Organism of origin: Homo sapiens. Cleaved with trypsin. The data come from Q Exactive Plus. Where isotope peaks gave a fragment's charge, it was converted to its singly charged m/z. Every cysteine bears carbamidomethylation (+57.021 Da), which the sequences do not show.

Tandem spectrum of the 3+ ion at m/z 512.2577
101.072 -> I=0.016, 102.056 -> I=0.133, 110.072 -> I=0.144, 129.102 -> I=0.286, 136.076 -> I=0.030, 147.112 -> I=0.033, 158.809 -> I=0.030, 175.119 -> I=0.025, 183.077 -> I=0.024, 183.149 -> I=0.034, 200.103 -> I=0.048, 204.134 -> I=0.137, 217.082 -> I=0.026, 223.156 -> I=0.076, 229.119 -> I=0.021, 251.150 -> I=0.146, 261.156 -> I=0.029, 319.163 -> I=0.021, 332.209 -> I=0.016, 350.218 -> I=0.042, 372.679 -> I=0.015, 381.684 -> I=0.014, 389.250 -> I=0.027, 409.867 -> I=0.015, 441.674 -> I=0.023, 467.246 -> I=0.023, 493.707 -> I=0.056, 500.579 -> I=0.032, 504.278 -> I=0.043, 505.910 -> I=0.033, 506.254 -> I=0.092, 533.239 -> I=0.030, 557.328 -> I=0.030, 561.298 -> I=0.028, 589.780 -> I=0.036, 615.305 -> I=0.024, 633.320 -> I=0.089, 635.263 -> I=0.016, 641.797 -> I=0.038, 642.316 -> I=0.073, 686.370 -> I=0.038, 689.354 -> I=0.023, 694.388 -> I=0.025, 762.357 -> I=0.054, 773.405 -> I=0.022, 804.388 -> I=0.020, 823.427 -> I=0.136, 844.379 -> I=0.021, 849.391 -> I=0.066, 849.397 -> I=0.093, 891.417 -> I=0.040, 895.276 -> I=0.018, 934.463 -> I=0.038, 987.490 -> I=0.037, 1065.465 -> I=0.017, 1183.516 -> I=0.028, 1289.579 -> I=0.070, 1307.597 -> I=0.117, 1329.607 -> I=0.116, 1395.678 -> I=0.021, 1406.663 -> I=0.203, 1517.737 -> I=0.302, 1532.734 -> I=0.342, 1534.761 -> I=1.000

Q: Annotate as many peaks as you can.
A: 102.056 (imm(E)); 129.102 (y1-H2O); 147.112 (y1); 204.134 (y2); 261.156 (y3); 372.679 (y7-H2O²⁺); 381.684 (y7²⁺); 389.250 (y4); 504.278 (y5); 506.254 (prec-H2O³⁺); 533.239 (y10²⁺); 557.328 (b5); 589.780 (y11²⁺); 615.305 (y6-H2O); 633.320 (y6); 686.370 (b6); 762.357 (y7); 773.405 (b7); 849.397 (y8); 1065.465 (y10); 1289.579 (y12-H2O); 1307.597 (y12); 1406.663 (y13); 1534.761 (prec)

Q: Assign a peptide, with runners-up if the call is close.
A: KVELSESEEDKGGK, 0.99

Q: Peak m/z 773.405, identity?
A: Identity of m/z 773.405: b7 - the first 7 residues (KVELSES), charge 1+.

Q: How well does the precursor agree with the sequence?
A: m/z calculated: 512.2580. Resulting error: -0.6 ppm.